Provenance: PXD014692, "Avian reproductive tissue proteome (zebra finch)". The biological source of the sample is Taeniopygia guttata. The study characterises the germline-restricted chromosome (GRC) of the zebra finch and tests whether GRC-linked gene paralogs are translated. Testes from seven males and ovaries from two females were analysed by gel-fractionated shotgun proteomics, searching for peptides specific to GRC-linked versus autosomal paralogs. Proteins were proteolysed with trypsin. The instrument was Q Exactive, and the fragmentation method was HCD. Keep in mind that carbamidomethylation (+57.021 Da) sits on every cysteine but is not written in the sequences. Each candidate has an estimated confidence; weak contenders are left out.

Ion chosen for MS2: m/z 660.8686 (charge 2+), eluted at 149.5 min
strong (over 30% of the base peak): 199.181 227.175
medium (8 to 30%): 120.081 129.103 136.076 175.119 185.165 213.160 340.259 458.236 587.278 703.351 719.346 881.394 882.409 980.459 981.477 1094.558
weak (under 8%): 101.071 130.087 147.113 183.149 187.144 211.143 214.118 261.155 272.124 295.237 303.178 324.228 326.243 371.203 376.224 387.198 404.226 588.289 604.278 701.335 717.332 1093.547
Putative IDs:
* LLIVYPW(+31.99)TQR - fairly high, 90%
Mods: dioxidation on W7; Calculated monoisotopic mass: 1319.7238 Da; Precursor mass error: -0.9 ppm; Intensity explained: 70%; Bond coverage: 7 of 9; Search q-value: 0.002; Order taken from the database: P6-W7
Fragment assignments: 101.071 -> immonium Q, 136.076 -> immonium Y, 175.119 -> y1, 185.165 -> internal-IV-CO, 199.181 -> a2, 213.160 -> internal-IV, 227.175 -> b2, 303.178 -> y2, 326.243 -> internal-LIV, 340.259 -> b3, 376.224 -> internal-IVY, 387.198 -> y3-NH3, 404.226 -> y3, 604.278 -> y4-H2O, 701.335 -> y5-H2O, 719.346 -> y5, 882.409 -> y6, 981.477 -> y7, 1094.558 -> y8